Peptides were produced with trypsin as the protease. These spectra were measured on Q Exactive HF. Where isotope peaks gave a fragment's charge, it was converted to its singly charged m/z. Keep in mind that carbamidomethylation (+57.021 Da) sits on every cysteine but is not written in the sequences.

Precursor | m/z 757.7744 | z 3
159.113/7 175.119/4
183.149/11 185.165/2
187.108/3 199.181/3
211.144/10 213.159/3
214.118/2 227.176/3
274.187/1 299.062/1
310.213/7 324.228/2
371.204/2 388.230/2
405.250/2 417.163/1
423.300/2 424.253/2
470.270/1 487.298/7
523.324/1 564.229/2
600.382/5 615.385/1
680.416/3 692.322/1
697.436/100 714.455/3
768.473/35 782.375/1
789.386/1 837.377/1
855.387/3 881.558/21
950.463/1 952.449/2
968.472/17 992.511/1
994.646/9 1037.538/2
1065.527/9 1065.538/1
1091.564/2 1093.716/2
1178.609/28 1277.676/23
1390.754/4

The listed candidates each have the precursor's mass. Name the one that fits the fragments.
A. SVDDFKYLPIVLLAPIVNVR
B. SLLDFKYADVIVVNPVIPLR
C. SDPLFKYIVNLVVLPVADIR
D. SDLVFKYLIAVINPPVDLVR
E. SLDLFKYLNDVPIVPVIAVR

Answer: A

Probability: 0.99
Marked peaks:
y6: 697.436
y7: 768.473
b10: 1178.609
b11: 1277.676
y8: 881.558
b8: 968.472
int(LP-CO): 183.149
int(LP): 211.144
y9: 994.646
b9: 1065.527
a2: 159.113
y4: 487.298
int(PIV): 310.213
y5: 600.382
b12: 1390.754
y1: 175.119
b2: 187.108
b7: 855.387
int(LL): 227.176
y6-NH3: 680.416
int(IV): 213.159
int(LL-CO): 199.181
int(IV-CO): 185.165
int(LPI): 324.228
y10: 1093.716
int(KYL): 405.250
y3-NH3: 371.204
int(LPIV): 423.300
int(PIVN): 424.253
b5: 564.229
int(VN): 214.118
y3: 388.230
int(PIVNV): 523.324
b6: 692.322
b4: 417.163
b7-H2O: 837.377
y2: 274.187
b8-H2O: 950.463
y4-NH3: 470.270